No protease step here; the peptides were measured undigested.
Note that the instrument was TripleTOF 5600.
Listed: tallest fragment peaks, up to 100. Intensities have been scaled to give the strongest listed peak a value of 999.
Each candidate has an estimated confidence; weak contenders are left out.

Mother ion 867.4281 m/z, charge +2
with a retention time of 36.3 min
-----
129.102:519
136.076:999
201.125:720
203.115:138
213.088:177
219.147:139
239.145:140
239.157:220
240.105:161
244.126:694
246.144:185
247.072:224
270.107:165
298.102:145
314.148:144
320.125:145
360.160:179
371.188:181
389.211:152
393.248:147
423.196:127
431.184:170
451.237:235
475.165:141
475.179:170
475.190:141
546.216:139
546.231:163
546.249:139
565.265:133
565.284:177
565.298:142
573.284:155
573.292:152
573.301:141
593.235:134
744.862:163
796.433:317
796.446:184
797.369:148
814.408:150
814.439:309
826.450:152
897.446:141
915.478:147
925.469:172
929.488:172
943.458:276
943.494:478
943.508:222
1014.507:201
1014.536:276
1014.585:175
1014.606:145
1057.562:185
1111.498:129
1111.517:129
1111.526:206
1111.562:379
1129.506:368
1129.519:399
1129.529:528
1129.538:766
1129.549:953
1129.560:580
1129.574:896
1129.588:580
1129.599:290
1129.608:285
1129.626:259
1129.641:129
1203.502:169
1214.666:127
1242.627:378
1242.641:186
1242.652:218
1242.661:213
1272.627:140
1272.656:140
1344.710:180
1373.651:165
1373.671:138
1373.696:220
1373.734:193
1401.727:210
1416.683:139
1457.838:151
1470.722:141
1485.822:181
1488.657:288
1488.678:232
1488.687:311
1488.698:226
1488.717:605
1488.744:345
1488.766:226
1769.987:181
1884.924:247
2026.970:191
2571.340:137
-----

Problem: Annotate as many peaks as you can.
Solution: b10 = 1129.549; b8 = 943.494; b11 = 1242.627; b7-H2O = 796.433; b7 = 814.439; b13 = 1488.698; b10-H2O = 1111.526; b9 = 1014.507; y2 = 246.144; b10^2 = 565.284; b8-H2O = 925.469; b13^2 = 744.862; a8 = 915.478; y4-NH3 = 475.190; b5 = 573.301; b12 = 1373.671

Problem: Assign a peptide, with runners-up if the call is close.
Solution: ESSIRQLEADIMDIN
Probability correct: 0.99

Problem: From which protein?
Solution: Syntaxin-7 (STX7, O15400), residues 172 to 186.